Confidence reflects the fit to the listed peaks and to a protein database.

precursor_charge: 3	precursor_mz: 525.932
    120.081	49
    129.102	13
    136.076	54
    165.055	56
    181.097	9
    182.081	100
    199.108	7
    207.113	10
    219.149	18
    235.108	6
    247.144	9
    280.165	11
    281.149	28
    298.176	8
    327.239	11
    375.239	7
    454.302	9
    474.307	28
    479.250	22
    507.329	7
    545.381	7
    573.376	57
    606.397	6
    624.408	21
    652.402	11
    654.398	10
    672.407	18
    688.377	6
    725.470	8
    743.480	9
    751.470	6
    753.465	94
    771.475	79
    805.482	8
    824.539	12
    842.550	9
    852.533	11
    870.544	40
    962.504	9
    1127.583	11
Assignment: FSVDPDSHQGKLVF
Probability correct: 0.60
Precursor neutral mass: 1574.774 Da
Labelled peaks:
120.081,imm(F)
1127.583,y10
207.113,a2
235.108,b2
Further peaks fit a co-eluting peptide: FVKVVPTVY (2+, m/z 526.31): y1 182.081, b2 247.144, y2 281.149, b3 375.239, b4 474.307, y4 479.250, b5 573.376, b7 771.475, y7 805.482, b8 870.544

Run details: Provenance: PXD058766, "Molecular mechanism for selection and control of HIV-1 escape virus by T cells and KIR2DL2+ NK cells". Species in the dataset: Homo sapiens and Human immunodeficiency virus 1. Sample details: strain: CD4.221-C*12:02; material: B lymphoblastoid cells; treatment: HIV-1 NL4-3 PolV472A infection; genotype: virus Pol V472A mutant; time: 3 days post infection; extract: HLA class I peptides (W6/32 immunoprecipitation); fraction: odd fraction pool. Sample preparation did not include digestion with a protease. Instrument = Q Exactive HF.